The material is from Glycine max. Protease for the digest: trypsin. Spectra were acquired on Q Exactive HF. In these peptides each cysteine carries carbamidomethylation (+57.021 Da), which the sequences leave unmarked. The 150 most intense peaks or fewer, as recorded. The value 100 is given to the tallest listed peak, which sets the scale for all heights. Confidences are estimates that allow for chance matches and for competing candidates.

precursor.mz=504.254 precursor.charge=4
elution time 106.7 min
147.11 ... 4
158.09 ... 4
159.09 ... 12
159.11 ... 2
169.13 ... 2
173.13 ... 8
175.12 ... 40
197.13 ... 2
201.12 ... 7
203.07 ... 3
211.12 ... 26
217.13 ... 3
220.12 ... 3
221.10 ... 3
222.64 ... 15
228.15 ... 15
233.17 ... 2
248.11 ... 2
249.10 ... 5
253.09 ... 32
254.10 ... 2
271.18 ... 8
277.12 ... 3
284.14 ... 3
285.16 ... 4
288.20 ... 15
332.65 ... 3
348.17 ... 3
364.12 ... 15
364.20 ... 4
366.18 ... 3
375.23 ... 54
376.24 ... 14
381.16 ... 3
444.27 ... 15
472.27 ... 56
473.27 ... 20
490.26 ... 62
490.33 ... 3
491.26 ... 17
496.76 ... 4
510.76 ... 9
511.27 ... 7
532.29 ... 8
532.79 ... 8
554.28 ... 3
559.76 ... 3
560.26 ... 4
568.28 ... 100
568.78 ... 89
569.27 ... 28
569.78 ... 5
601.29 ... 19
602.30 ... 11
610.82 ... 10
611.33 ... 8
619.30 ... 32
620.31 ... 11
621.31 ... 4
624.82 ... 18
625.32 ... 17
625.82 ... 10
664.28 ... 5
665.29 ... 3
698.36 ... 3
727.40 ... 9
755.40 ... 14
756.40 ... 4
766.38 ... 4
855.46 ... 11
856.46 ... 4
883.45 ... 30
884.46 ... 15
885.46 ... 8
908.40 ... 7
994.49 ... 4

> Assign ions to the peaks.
{"158.09": "y1-NH3", "159.09": "imm(W)", "173.13": "internal-SL-CO", "175.12": "y1", "201.12": "internal-SL", "203.07": "internal-DS", "211.12": "b2-NH3", "228.15": "b2", "253.09": "internal-HD", "254.10": "internal-HD+i", "271.18": "y2-NH3", "277.12": "internal-FE", "284.14": "internal-PW", "285.16": "b5^2", "288.20": "y2", "366.18": "internal-HDL", "375.23": "y3", "376.24": "y3+i", "444.27": "a4", "472.27": "b4", "473.27": "b4+i", "490.26": "y4", "491.26": "y4+i", "510.76": "b8^2", "511.27": "b8^2+i", "559.76": "b9-NH3^2", "560.26": "b9-NH3^2+i", "568.28": "b9^2", "568.78": "b9^2+i", "569.27": "b9^2+2i", "569.78": "b9^2+3i", "601.29": "y5-H2O", "602.30": "y5-H2O+i", "619.30": "y5", "620.31": "y5+i", "621.31": "y5+2i", "624.82": "b10^2", "625.32": "b10^2+i", "625.82": "b10^2+2i", "664.28": "internal-PWQHD", "665.29": "internal-PWQHD+i", "698.36": "b11^2", "727.40": "a6", "755.40": "b6", "756.40": "b6+i", "766.38": "y6", "855.46": "a7", "856.46": "a7+i", "883.45": "b7", "884.46": "b7+i", "885.46": "b7+2i", "994.49": "y8"}

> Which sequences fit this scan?
ARPFPWQHDLFEDSLR (almost certain, 99%)

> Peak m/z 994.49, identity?
That's y8 at m/z 994.49, in other words the last 8 residues (DLFEDSLR), charge 1+.